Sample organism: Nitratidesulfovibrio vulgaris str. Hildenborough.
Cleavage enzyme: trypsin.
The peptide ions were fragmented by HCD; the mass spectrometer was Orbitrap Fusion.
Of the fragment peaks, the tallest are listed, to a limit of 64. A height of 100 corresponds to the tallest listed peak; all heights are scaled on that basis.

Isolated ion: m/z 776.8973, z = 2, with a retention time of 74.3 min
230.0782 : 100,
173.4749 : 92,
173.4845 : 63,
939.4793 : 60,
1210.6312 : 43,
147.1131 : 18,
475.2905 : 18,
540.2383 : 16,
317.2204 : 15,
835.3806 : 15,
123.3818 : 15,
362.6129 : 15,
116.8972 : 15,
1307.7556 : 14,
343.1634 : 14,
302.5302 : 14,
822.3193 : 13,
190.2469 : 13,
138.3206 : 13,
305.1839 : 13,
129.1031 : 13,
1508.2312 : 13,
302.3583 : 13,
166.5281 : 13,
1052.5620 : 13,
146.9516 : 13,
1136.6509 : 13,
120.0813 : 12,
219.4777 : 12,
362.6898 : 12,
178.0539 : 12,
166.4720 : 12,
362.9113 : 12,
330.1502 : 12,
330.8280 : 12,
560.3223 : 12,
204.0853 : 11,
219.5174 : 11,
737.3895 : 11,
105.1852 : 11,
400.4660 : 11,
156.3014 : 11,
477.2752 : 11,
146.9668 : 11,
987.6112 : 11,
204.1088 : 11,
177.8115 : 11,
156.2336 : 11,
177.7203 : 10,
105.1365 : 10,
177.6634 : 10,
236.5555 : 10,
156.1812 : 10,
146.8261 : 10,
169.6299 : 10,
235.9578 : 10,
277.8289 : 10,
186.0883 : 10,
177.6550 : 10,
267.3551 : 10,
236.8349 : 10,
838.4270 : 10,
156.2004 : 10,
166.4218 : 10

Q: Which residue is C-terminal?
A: Lysine, symbol K.

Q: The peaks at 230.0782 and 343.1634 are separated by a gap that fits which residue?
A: Subtraction gives 113.0852, which matches the residue mass of leucine or isoleucine (L/I) (113.0841).

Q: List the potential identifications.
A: DNISAITTFDGITGK
Confidence: 99%
Close rivals: nothing close

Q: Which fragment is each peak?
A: 230.0782 [b2] | 939.4793 [y9] | 1210.6312 [y12] | 147.1131 [y1] | 475.2905 [y5] | 343.1634 [b3] | 305.1839 [y3] | 129.1031 [y1-18] | 1052.5620 [y10] | 120.0813 [imm. F] | 737.3895 [y7] | 838.4270 [y8]

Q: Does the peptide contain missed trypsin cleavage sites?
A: It has none.

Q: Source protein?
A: High-affinity branched-chain amino acid ABC transporter, perisplasmic amino acid binding protein (DVU_2744, Q727W0), residues 339 to 353.

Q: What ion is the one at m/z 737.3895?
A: Peak at m/z 737.3895, assigned y7: the last 7 residues (FDGITGK), charge 1+.